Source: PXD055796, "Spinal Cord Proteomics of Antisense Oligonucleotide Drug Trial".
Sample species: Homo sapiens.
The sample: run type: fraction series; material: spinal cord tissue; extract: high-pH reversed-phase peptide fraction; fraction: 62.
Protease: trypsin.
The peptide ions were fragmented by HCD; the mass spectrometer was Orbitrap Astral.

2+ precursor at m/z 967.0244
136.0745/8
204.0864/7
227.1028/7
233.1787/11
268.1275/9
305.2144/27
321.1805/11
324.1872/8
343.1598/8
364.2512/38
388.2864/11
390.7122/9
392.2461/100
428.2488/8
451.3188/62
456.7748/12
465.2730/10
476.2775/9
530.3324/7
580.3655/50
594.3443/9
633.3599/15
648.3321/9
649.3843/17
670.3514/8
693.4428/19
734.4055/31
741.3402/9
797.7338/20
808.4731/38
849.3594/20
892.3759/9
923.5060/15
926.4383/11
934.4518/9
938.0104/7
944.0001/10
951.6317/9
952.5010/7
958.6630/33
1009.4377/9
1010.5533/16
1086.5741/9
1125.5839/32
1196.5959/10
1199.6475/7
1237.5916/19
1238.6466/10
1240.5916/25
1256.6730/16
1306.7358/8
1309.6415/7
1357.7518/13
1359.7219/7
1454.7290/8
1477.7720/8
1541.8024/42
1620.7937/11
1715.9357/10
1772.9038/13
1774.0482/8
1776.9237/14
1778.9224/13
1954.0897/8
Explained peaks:
  451.32 y1 +K[TMTpro]
  580.37 y2 +E
  693.44 y3 +L
  808.47 y4 +N[Deamidated]
  923.51 y5 +D
  1086.57 y6 +Y
  1199.65 y7 +L
  1256.67 y8 +G
  1541.80 y11 +PST
  392.25 b1 +[TMTpro]-S
  734.41 b5
  1010.55 b7 +LY
  1125.58 b8 +D
  1240.59 b9 +N[Deamidated]
  1238.65 y8-H2O
  670.35 y9-H2O^2
  364.25 a1
  343.16 PSTG internal
  136.07 imm(Y)
  305.21 cleaved tag
First choice: [TMTpro]-SPSTGLYDN[Deamidated]LEK[TMTpro] [firm, 99%]
Calculated monoisotopic mass: 1932.0337 Da
Mass error: +0.3 ppm
Intensity explained: 54%
Source protein: NAD-dependent protein deacetylase sirtuin-2 (SIRT2, Q8IXJ6)
Protein's organism: Homo sapiens
Measured neutral mass: 1932.034 Da
Order not shown by the fragments: P2-T4